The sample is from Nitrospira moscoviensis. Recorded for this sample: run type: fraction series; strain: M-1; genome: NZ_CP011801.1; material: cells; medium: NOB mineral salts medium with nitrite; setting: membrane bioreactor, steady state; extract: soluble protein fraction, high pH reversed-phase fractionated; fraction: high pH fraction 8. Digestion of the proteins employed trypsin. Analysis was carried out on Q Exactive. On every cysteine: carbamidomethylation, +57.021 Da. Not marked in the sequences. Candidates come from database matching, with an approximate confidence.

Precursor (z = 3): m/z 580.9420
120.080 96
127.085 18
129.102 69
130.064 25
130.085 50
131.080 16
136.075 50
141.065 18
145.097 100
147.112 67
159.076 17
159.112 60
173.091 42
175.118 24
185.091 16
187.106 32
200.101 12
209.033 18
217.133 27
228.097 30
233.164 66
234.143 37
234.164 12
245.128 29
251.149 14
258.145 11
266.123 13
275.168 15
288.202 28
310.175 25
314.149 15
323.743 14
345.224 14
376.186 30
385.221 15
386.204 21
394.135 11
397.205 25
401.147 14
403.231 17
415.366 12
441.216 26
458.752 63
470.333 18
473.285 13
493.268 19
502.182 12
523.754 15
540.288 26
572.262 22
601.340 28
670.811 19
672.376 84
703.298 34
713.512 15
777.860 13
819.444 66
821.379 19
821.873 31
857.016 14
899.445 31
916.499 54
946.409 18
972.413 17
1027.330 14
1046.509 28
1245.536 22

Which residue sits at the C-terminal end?
Lysine (K)

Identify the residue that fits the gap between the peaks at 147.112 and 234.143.
The observed gap, 87.031, agrees with the residue mass of serine (S), 87.032.

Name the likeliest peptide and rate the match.
1. VSVDNRWEQTEYSK (prob. 99%)

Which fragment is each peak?
y1 = 147.112, y2 = 234.143, y3 = 397.205, y5++ = 314.149, y10++ = 670.811, y12++ = 777.860, y13++ = 821.379, b2 = 187.106, y1-H2O = 129.102, y1-NH3 = 130.085, a2 = 159.112, imm. Y = 136.075, y13++ iso1 = 821.873
Further peaks fit a co-eluting peptide: IFDMLHQQK/2 at m/z 580.30, with y2 = 275.168, b3 = 376.186, y3 = 403.231, y4 = 540.288, y8 = 1046.509